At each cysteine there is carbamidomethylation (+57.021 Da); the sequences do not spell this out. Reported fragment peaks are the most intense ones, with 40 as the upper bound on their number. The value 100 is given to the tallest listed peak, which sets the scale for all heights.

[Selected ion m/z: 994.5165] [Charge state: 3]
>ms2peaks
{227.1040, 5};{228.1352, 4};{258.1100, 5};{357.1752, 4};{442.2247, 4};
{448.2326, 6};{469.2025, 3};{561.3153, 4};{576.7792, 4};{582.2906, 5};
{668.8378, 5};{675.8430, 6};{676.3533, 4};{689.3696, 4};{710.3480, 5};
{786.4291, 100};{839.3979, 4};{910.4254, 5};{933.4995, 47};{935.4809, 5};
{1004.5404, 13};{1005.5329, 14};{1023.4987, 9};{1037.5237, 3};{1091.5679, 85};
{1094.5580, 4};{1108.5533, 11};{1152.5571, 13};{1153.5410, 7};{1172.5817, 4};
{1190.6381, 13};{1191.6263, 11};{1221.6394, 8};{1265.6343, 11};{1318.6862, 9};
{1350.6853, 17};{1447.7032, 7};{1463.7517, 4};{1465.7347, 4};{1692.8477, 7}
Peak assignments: internal-QV = 228.1352 | internal-QE = 258.1100 | internal-EQV = 357.1752 | internal-ALQE = 442.2247 | y3 = 448.2326 | internal-PDGQA = 469.2025 | y4 = 561.3153 | internal-PDGQAL = 582.2906 | y5 = 689.3696 | y6 = 786.4291 | y7 = 933.4995 | y8 = 1004.5404 | b10 = 1037.5237 | y9 = 1091.5679 | b11 = 1108.5533 | y10 = 1190.6381 | b12 = 1221.6394 | y11 = 1318.6862 | b13 = 1350.6853 | b14 = 1463.7517
Sequence: VVPDGQALQEALELAEQVSAFPQLCLR (firm)
Mods: only the fixed ones | Chemical formula: C131H213N35O42S | Calculated monoisotopic mass: 2980.5328 Da | Intensity explained: 72% | Cleavages seen: 14 of 26 | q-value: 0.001 | Source protein: Uncharacterized protein LOC449822 isoform 1 (zgc:101569, A0A8M1N2N9) | Taxon: Danio rerio | Observed mass: 2980.528 Da | Order taken from the database: V1-E10, A15-E16, C25-R27

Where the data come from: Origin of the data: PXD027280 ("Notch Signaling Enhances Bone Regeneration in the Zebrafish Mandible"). Organism: Danio rerio. Sample details: material: regenerating mandible tissue. The protease here was trypsin. Instrument for these spectra: Q Exactive HF. Charge deconvolution was applied to those fragments whose charge was readable.